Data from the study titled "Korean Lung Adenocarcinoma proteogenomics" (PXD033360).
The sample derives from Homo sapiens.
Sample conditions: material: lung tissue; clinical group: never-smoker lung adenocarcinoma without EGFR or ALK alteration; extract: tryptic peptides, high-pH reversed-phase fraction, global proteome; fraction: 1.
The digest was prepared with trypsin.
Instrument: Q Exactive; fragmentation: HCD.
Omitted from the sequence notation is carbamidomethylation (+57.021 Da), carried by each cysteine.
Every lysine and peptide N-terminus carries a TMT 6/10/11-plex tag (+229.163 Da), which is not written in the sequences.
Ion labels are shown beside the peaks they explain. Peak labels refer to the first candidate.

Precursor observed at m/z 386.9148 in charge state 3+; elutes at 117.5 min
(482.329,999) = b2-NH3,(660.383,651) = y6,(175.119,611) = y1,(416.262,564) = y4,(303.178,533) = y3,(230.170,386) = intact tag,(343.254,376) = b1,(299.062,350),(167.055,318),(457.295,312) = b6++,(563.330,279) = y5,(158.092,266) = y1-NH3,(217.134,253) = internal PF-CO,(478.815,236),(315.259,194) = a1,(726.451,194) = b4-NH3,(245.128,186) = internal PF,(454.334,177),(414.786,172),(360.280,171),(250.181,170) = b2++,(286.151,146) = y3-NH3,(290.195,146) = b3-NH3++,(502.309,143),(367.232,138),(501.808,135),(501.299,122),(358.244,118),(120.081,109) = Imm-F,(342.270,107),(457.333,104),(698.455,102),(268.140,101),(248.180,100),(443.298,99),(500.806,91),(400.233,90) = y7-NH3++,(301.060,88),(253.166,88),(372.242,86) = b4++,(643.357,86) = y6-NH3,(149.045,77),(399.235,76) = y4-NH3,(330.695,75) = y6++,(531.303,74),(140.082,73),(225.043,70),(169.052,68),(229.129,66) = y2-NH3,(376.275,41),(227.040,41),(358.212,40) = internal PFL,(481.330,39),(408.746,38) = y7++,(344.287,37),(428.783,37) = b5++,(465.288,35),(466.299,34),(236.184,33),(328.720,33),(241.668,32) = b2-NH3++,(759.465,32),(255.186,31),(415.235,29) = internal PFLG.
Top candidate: LRPFLGAR
Match confidence: 99%
Mods: only the fixed ones | Formula: C51[13C]4H92N15[15N]O11 | Precursor mass error: -0.9 ppm | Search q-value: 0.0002 | Neutral mass: 1157.723 Da | Order not fixed by the main ion series: none